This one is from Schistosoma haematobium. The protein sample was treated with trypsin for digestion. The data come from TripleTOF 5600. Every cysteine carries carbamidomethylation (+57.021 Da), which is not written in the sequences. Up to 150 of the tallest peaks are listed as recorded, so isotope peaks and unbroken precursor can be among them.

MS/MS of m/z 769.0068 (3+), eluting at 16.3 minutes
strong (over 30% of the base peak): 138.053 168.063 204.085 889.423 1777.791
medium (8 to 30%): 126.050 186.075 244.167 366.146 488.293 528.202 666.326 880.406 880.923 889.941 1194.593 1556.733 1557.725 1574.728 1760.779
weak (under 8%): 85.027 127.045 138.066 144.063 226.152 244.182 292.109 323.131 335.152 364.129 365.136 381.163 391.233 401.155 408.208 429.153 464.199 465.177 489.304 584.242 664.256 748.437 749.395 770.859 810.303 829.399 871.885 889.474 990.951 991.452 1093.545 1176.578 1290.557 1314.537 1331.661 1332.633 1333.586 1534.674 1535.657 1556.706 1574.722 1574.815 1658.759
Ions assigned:
244.167 y2
391.233 y3
488.293 y4
1093.545 y9
1194.593 y10
1331.661 y11
666.326 y11++
381.163 b3
1176.578 y10-H2O
364.129 b3-NH3
464.199 b4-H2O
465.177 b4-NH3
810.303 b7-NH3
584.242 b10-NH3++
1314.537 b11-NH3
138.053 oxonium HexNAc fragment
144.063 oxonium HexNAc fragment
168.063 oxonium HexNAc-2H2O
186.075 oxonium HexNAc-H2O
204.085 oxonium HexNAc
366.146 oxonium HexHexNAc
528.202 oxonium Hex2HexNAc
889.423 Y1++
990.951 Y2++
1574.722 Y0
1777.791 Y1
489.304 y4 isotope
991.452 Y2++ isotope
Best hit: ENHTGCQPYPFPK with an N-glycan of about 730 Da, composition not settled
Chance of being right: 90%